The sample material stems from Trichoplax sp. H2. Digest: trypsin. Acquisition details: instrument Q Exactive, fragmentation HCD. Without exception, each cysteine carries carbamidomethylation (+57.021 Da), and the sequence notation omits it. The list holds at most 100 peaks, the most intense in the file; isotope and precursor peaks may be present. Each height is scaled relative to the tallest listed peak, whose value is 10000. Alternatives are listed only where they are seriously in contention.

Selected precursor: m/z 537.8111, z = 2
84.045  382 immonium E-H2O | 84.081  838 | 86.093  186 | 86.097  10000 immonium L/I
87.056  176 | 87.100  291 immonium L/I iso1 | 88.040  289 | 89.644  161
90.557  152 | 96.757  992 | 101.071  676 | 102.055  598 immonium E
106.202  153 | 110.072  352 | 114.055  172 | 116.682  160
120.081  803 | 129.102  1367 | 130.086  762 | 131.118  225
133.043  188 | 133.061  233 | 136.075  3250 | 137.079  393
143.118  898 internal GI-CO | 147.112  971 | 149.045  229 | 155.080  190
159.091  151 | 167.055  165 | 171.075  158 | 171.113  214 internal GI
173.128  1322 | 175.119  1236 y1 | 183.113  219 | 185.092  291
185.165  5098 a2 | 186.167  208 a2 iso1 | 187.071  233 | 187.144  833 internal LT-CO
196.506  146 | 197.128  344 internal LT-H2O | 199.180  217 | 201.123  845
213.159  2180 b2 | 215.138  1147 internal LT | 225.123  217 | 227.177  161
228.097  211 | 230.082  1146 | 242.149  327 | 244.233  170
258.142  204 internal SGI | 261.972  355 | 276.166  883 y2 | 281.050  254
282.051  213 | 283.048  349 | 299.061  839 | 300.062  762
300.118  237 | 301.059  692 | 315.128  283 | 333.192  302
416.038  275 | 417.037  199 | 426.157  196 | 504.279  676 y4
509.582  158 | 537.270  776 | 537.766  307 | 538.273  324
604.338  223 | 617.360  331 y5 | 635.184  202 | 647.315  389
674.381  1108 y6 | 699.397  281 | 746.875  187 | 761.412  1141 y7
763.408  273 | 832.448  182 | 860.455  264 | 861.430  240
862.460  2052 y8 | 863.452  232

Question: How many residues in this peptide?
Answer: It has 10 residues.

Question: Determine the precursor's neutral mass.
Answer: 1073.608 Da, calculated as (m/z − 1.00728) × 2.

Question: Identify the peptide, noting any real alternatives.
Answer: VLTSGIVETR - 99%

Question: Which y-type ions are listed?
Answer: y1, y2, y4, y5, y6, y7 and y8.

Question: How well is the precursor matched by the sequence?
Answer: Error -0.4 ppm vs. calculated m/z 537.8113.

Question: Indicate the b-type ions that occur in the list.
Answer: b2.

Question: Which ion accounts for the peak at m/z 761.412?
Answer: m/z 761.412 represents y7, namely the last 7 residues (SGIVETR), charge 1+.